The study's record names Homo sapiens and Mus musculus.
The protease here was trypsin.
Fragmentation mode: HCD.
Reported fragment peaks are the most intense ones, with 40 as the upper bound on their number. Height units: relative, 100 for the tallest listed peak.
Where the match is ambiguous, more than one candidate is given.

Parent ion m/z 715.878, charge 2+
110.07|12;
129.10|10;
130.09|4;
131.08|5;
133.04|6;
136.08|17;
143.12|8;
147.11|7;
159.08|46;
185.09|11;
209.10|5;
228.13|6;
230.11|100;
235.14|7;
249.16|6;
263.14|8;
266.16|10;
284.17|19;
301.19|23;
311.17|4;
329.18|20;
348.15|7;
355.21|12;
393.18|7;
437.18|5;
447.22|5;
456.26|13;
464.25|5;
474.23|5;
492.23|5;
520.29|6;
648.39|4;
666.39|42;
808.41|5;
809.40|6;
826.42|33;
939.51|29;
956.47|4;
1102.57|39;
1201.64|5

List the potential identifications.
TGAVYLC(+57.02)PLTAHK
Conf.: 99%

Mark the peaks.
imm. H 110.07
y1-18 129.10
y1-17 130.09
a2 131.08
imm. C(cam) 133.04
imm. Y 136.08
y1 147.11
b2 159.08
internal-AH 209.10
internal-GAV 228.13
b3 230.11
internal-VY-28 235.14
internal-VY 263.14
y2-18 266.16
y2 284.17
a4 301.19
b4-18 311.17
b4 329.18
y3 355.21
internal-YLC(+57.02) 437.18
y4 456.26
b5-18 474.23
internal-PLTAH 520.29
y6-18 648.39
y6 666.39
y7-18 808.41
y7-17 809.40
y7 826.42
y8 939.51
y9 1102.57
y10 1201.64